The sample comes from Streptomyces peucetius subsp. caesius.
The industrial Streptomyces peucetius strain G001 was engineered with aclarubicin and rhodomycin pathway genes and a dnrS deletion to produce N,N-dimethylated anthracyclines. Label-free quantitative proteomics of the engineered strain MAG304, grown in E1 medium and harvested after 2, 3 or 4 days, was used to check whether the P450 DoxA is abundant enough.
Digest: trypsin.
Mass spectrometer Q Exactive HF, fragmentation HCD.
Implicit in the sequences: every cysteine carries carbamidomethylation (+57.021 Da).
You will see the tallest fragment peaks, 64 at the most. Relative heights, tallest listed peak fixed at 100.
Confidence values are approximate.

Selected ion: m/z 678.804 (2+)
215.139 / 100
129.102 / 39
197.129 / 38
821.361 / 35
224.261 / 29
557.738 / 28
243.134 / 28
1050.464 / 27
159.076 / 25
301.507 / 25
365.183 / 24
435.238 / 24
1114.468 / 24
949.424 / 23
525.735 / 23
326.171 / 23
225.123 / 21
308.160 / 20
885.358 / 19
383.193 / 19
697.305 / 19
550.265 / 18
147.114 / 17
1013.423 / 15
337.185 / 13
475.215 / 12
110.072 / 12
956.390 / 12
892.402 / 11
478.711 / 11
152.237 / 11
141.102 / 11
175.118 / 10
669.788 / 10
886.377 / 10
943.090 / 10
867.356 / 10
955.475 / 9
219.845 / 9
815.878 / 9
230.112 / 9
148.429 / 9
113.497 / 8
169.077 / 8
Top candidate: ELTGAGMM[Oxidation]DCKK
How sure: good
Competing matches: ELTGAGM[Oxidation]MDCKK - speculative
Positional isomers that this scan does not fully resolve.
Elemental formula: C53H93N15O20S3 | Calculated monoisotopic mass: 1355.5883 Da | Matched intensity: 68% | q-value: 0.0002 | From protein: Elongation factor Ts (tsf, A0ABY6ICE8) | Species: Streptomyces peucetius | Order taken from the database: E1-L2, G6-M7, C10-K11
Fragment ions for the leading candidate: 129.102 y1-H2O; 147.114 y1; 159.076 int TG; 215.139 a2; 225.123 b2-H2O; 230.112 int TGA; 243.134 b2; 326.171 b3-H2O; 383.193 b4-H2O; 435.238 y3; 478.711 y8++; 525.735 y10-CH4SO++; 550.265 y4; 557.738 y10++; 669.788 precursor-H2O++; 697.305 y5; 821.361 y7-CH4SO; 867.356 y7-H2O; 885.358 y7; 892.402 y8-CH4SO; 949.424 y9-CH4SO; 956.390 y8; 1013.423 y9; 1050.464 y10-CH4SO; 1114.468 y10